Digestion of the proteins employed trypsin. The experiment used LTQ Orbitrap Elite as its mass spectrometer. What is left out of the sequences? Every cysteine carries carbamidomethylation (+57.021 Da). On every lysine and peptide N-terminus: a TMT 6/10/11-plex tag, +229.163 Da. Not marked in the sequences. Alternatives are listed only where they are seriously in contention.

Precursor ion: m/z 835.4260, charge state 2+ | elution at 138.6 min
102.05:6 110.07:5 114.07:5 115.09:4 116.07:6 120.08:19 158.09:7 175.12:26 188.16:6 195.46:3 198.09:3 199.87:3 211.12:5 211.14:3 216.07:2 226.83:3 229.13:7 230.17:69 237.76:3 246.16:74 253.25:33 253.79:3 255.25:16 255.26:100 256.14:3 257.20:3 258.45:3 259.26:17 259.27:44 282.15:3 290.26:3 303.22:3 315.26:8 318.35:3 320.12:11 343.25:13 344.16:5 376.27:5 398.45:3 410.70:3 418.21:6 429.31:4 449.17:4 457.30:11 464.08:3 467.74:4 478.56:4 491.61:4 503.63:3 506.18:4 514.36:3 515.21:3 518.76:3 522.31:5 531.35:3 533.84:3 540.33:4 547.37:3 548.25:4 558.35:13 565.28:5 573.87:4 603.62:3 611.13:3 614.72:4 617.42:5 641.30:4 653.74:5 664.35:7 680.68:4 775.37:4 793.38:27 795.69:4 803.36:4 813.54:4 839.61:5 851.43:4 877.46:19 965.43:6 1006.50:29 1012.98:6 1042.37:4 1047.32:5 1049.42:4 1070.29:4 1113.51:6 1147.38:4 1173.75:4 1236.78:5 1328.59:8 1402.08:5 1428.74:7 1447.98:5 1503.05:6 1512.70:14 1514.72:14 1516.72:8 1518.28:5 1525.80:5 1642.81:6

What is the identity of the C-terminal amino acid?
Arginine, i.e. R.

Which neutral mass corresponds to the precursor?
Result 1668.837 Da; calc: (m/z − 1.00728) × 2.

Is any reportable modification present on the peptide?
The answer is no.

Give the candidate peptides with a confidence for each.
- LNTFGDEVFGDAR - 0.99

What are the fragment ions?
imm. E at 102.05 | imm. F at 120.08 | y1-NH3 at 158.09 | y1 at 175.12 | y2-NH3 at 229.13 | cleaved tag at 230.17 | y2 at 246.16 | a1 at 315.26 | internal FGD at 320.12 | b1 at 343.25 | y3-NH3 at 344.16 | y4 at 418.21 | a2 at 429.31 | internal FGDE at 449.17 | b2 at 457.30 | b3-H2O at 540.33 | y5-NH3 at 548.25 | b3 at 558.35 | y5 at 565.28 | y6 at 664.35 | y7-H2O at 775.37 | y7 at 793.38 | b6 at 877.46 | y9 at 965.43 | b7 at 1006.50

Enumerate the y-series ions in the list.
y1, y2, y4, y5, y6, y7 and y9.

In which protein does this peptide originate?
Laminin, gamma 1 (MGAL_10B079776, A0A8B6GPC6), residues 275 to 287.